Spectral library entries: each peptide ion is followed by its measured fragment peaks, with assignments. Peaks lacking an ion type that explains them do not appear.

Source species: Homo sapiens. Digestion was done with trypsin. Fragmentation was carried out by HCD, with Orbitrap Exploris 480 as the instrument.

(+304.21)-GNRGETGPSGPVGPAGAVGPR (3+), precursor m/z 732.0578
155.081 13 int GP
175.118 13 y1
226.118 6 int GPA
255.144 21 y2-NH3
312.166 30 y3-NH3
316.693 7 b3²⁺
329.192 13 y3
409.725 11 b5²⁺
411.234 7 y4-NH3
428.260 7 y4
488.759 9 b7²⁺
537.284 6 b8²⁺
556.318 16 y6
580.801 15 b9²⁺
609.311 39 b10²⁺
627.356 11 y7
657.838 15 b11²⁺
707.373 35 b12²⁺
724.408 53 y8
726.054 14 prec-H2O³⁺
735.883 42 b13²⁺
764.404 7 y9-NH3
781.429 100 y9
801.415 11 b5-NH3
819.926 10 b15²⁺
848.438 24 b16²⁺
880.497 21 y10
883.956 26 b17²⁺
902.463 11 b6-NH3
933.491 9 b18²⁺
959.484 14 b7-NH3
976.512 7 b7
977.551 36 y11
1121.604 15 y13
1200.585 7 b10-NH3
1217.618 16 b10
1218.656 23 y14
1275.678 21 y15
1376.726 21 y16
1562.790 15 y18
Conf.: 0.99

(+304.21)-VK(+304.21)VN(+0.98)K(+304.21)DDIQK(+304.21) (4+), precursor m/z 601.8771
305.214 56 intact tag
404.282 20 b1
451.319 100 y1
525.843 31 b4²⁺
562.354 9 y2-NH3
571.681 15 b7³⁺
579.378 16 y2
677.911 31 y6²⁺
692.461 28 y3
735.423 10 y7²⁺
807.487 16 y4
Conf.: 0.99

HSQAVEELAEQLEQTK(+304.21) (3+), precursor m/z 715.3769
110.071 29 imm H
173.092 8 int AE-CO
201.086 24 int AE
214.154 6 int QL-CO
215.139 7 int EL-CO
225.098 8 b2
240.097 23 int EQ-H2O
242.149 6 int QL
243.133 9 int EL
258.108 16 int EQ
259.092 9 int EE
305.214 29 intact tag
329.145 7 int AEQ
331.711 9 y3-H2O²⁺
353.155 7 b3
371.190 6 int EQL
391.176 16 b7²⁺
424.193 15 b4
447.718 18 b8²⁺
451.319 100 y1
483.236 12 b9²⁺
495.266 6 a5
523.261 26 b5
552.366 70 y2
652.303 24 b6
662.415 9 y3-H2O
663.398 22 y3-NH3
680.424 38 y3
763.333 6 b7-H2O
781.345 87 b7
791.456 15 y4-H2O
809.467 39 y4
866.435 8 a8
876.419 9 b8-H2O
894.428 48 b8
922.550 17 y5
947.457 6 b9-H2O
965.465 41 b9
1094.509 25 b10
1222.570 19 b11
Conf.: 0.99

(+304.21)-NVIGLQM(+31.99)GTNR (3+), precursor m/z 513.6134
112.087 4 imm R-NH3
143.118 17 int IG-CO
158.092 6 y1-NH3
171.112 5 int IG
175.119 23 y1
221.059 2 int M(+31.99)G
272.135 6 y2-NH3
289.161 5 y2
292.096 3 int QM(+31.99)
299.170 2 int GLQ
305.214 7 intact tag
360.657 7 y6-H2O²⁺
390.208 3 y3
391.261 3 a1
419.256 69 b1
429.219 2 y4-H2O
430.202 4 y4-NH3
447.230 20 y4
490.330 25 a2
518.324 100 b2
593.232 3 y5-NH3
603.414 3 a3
610.260 34 y5
631.408 18 b3
688.430 56 b4
720.307 7 y6-H2O
721.292 24 y6-NH3
738.318 35 y6
773.520 3 a5
801.513 6 b5
851.400 7 y7
891.398 8 y8-NH3
908.422 55 y8
1021.510 2 y9
Conf.: 0.90

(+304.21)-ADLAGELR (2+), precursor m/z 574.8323
112.087 5 imm R-NH3
158.092 16 y1-NH3
175.119 75 y1
271.176 16 y2-NH3
288.202 78 y2
305.214 19 intact tag
348.255 5 a1
376.251 11 b1
457.240 7 y4-NH3
491.278 36 b2
545.302 7 y5
604.360 21 b3
658.387 100 y6
675.398 15 b4
732.420 25 b5
773.413 13 y7
833.469 14 a6
861.461 39 b6
Conf.: 0.99